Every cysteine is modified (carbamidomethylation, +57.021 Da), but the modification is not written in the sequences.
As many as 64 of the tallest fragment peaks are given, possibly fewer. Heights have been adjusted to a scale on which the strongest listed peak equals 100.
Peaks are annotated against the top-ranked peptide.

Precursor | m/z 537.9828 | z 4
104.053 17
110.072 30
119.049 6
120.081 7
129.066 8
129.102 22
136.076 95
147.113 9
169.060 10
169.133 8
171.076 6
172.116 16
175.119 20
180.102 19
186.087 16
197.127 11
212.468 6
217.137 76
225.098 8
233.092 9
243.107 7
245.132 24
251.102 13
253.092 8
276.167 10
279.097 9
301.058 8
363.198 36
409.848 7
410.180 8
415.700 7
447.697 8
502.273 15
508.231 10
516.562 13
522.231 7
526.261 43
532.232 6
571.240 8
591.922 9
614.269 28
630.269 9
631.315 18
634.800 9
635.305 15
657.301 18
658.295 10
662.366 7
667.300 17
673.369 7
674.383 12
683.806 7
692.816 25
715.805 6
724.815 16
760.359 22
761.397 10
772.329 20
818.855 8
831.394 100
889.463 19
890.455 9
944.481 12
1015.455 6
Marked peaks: 175.119 (y1+); 276.167 (y2+); 363.198 (y3+); 526.261 (y4+); 657.301 (y5+); 772.329 (y6+); 1015.455 (y8+); 508.231 (y8++); 614.269 (y10++); 409.848 (y10+++); 818.855 (y14++); 591.922 (y15+++); 630.269 (y16+++); 197.127 (b2-CH4SO+); 410.180 (internal HGQS); 571.240 (internal PDDKD); 104.053 (immonium M); 110.072 (immonium H); 136.076 (immonium Y)
First choice: LM[+15.9949]DHGQSHPDDKDMYSTR (0.99)
Modifications: oxidation on M2
Formula: C87H133N27O33S2
Error: +0.9 ppm
Bonds covered: 11 of 17
Taxon: Mus musculus
Neutral mass: 2147.902 Da
Order taken from the database: L1-M2, G5-H8, P9-D10, D11-K12
Further peaks fit a co-eluting peptide: MIAEEAQQR (2+), giving 245.132 (b2+); 502.273 (y4+); 631.315 (y5+); 760.359 (y6+); 831.394 (y7+); 944.481 (y8+)

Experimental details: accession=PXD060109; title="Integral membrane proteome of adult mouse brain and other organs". Organism(s): Mus musculus. Sample conditions: genotype: wild type; material: heart; extract: integral membrane fraction (carbonate-extracted); time: adult. Digest: trypsin.